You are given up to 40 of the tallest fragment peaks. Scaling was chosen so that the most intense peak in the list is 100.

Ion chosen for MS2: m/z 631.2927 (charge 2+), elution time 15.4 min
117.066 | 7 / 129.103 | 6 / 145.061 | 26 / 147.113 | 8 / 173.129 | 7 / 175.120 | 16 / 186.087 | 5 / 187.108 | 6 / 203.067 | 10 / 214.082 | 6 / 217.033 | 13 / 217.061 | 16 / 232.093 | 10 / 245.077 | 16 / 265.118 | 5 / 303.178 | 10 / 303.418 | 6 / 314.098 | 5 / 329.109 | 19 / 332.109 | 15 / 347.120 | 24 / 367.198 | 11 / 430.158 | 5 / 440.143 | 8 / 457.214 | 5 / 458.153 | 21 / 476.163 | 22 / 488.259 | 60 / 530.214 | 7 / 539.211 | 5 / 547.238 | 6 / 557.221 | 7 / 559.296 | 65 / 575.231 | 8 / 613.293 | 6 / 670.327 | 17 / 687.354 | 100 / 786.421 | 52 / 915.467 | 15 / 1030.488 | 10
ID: SGSDEVQAGQQR
P(correct): 99%
Chemical formula: C48H80N18O22; Monoisotopic mass: 1260.5695 Da; Species: Mus musculus; Precursor neutral mass: 1260.571 Da
Peak labels: {"117.066": "a(2)", "145.061": "b(2)", "175.120": "y(1)", "186.087": "int GQ", "203.067": "int SD", "214.082": "b(3)-H2O", "232.093": "b(3)", "245.077": "int DE", "303.178": "y(2)", "314.098": "int SDE-H2O", "329.109": "b(4)-H2O", "332.109": "int SDE", "347.120": "b(4)", "458.153": "b(5)-H2O", "476.163": "b(5)", "488.259": "y(4)", "547.238": "a(6)", "557.221": "b(6)-H2O", "559.296": "y(5)", "575.231": "b(6)", "670.327": "y(6)-NH3", "687.354": "y(6)", "786.421": "y(7)", "915.467": "y(8)", "1030.488": "y(9)"}

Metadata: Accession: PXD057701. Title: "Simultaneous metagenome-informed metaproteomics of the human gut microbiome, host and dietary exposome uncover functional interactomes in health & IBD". Species listed for the study: Homo sapiens and Mus musculus. Proteolytic enzyme: trypsin. Fragmentation = HCD.